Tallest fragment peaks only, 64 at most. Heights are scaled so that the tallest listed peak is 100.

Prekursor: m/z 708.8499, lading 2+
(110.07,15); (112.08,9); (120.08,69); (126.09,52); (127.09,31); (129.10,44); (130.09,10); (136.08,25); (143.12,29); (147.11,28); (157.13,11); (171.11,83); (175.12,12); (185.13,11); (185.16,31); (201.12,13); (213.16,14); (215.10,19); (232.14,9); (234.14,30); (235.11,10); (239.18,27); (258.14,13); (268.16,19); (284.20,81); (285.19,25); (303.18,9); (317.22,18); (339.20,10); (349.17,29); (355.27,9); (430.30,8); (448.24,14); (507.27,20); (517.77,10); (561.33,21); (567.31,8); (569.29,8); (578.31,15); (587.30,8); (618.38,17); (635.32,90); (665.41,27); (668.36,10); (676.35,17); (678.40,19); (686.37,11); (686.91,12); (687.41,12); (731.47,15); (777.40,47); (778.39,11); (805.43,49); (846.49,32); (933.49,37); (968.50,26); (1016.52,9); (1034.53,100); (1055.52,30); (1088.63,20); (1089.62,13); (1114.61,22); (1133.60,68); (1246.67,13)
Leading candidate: VDFSYK(ac)GAGFAGR
Probability correct: 99%
Close rivals: n/a
Formula: C65H93N17O19
Precursor mass error: +1.3 ppm
Share of listed intensity explained: 28%
Bond coverage: 10 of 12
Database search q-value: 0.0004
Ions assigned: 120.08: immonium F, 126.09: immonium K(ac)-NH3, 136.08: immonium Y, 143.12: immonium K(ac), 175.12: y1, 215.10: b2, 232.14: y2, 303.18: y3, 507.27: y5, 578.31: y6, 635.32: y7, 805.43: y8, 968.50: y9, 1055.52: y10

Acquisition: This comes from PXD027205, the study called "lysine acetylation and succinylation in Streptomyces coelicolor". organism=Streptomyces coelicolor. The sample: strain: M145; material: mycelium cells; medium: TSB with 50 mM glucose; time: log phase, 2 days. The digest was prepared with trypsin. Fragmentation by HCD; spectra measured on Q Exactive HF-X.